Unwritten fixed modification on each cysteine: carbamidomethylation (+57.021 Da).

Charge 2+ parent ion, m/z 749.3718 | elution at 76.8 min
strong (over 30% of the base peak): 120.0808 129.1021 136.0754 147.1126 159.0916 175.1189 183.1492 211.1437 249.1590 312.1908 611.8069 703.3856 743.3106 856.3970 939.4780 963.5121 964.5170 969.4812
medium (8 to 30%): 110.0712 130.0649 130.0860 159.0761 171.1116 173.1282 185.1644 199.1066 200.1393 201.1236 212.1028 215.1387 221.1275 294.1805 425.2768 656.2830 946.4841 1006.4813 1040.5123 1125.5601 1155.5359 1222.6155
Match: AGTLDALLSASYCR (confidence 0.99)
Modified residues: only the fixed ones
Calculated mass: 1496.7293 Da
Share of listed intensity explained: 25%
Bonds covered: 7 of 13
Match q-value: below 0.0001
Residues the ladder does not order: A1-L4, A10-C13
Ions assigned: 136.0754 = imm. Y, 175.1189 = y1, 212.1028 = b3-H2O, 656.2830 = y5, 743.3106 = y6, 856.3970 = y7, 969.4812 = y8, 1040.5123 = y9, 1155.5359 = y10

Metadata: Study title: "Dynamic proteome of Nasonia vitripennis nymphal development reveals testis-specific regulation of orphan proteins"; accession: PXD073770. Sample source (organism): Nasonia vitripennis. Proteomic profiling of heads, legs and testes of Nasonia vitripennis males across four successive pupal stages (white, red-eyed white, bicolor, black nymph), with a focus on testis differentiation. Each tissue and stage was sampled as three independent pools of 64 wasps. Digestion enzyme: trypsin. Data acquired on Q Exactive HF.